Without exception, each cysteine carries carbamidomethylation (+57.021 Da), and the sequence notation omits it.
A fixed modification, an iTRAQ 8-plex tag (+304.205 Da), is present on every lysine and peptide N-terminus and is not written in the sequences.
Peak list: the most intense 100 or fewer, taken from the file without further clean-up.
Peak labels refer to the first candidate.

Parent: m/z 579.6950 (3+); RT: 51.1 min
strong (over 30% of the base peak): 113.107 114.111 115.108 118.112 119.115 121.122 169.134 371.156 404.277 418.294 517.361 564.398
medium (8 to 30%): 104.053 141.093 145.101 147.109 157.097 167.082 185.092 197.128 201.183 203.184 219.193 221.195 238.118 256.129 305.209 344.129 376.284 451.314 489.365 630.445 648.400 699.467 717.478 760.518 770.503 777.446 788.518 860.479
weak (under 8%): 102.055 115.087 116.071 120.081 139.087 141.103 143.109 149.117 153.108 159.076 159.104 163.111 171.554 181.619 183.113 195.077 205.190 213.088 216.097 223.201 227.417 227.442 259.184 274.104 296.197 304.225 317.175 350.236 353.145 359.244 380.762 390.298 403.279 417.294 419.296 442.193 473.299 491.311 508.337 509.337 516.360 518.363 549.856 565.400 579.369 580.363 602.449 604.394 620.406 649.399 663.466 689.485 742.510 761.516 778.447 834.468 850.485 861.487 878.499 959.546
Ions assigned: 102.055 [imm(E)] | 104.053 [imm(M)] | 113.107 [reporter] | 114.111 [reporter] | 115.108 [reporter] | 118.112 [reporter] | 119.115 [reporter] | 121.122 [reporter] | 296.197 [int(VPV)] | 305.209 [intact tag] | 380.762 [y_4²⁺] | 390.298 [a_1] | 418.294 [b_1] | 419.296 [b_1 M+1] | 451.314 [y_1] | 489.365 [a_2] | 517.361 [b_2] | 518.363 [b_2 M+1] | 564.398 [y_2] | 565.400 [y_2 M+1] | 620.406 [a_3] | 648.400 [b_3] | 649.399 [b_3 M+1] | 663.466 [y_3] | 742.510 [y_4-H2O] | 760.518 [y_4] | 761.516 [y_4 M+1] | 777.446 [b_4] | 778.447 [b_4 M+1] | 860.479 [b_5-H2O] | 861.487 [b_5-H2O M+1] | 959.546 [b_6-H2O]
Candidate: IVMETVPVLK
Reliability: near certain
Modifications: only the fixed ones; Chemical formula: C66[13C]14H141N17[15N]2O20S; Calculated monoisotopic mass: 1736.0731 Da; Share of listed intensity explained: 46%; Neutral mass: 1736.063 Da

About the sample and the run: Sample origin: Capra hircus. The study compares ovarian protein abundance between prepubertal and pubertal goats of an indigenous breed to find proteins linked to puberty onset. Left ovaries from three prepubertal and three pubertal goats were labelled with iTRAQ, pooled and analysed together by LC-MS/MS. Recorded for this sample: strain: Anhui white goat; material: ovary; itraq mix: prepubertal and pubertal ovaries. The sample was digested using trypsin. Acquisition instrument: Q Exactive HF.